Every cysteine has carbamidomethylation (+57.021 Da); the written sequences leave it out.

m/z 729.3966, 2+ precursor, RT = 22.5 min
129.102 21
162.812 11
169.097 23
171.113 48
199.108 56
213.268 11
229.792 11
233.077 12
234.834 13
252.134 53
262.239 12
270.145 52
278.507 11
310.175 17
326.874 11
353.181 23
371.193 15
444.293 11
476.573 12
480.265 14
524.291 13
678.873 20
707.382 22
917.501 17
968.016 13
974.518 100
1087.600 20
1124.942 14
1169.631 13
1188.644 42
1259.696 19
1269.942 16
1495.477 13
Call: TPATLGHNTRVYK
ID confidence: near certain
Share of listed intensity explained: 69%
Measured neutral mass: 1456.779 Da
Labelled peaks:
ion	m/z
y2	310.175
y7	917.501
y8	974.518
y9	1087.600
y10	1188.644
y11	1259.696
y12++	678.873
b2	199.108
b3	270.145
b4	371.193
y1-H2O	129.102
b3-H2O	252.134
b4-H2O	353.181
a2	171.113
internal PA	169.097

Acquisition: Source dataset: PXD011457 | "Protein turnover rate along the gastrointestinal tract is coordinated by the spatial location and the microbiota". The biological material was derived from Mus musculus. Experimental condition: fraction: SAX fraction pH 11. Digestion enzyme: trypsin. The fragments were produced by HCD.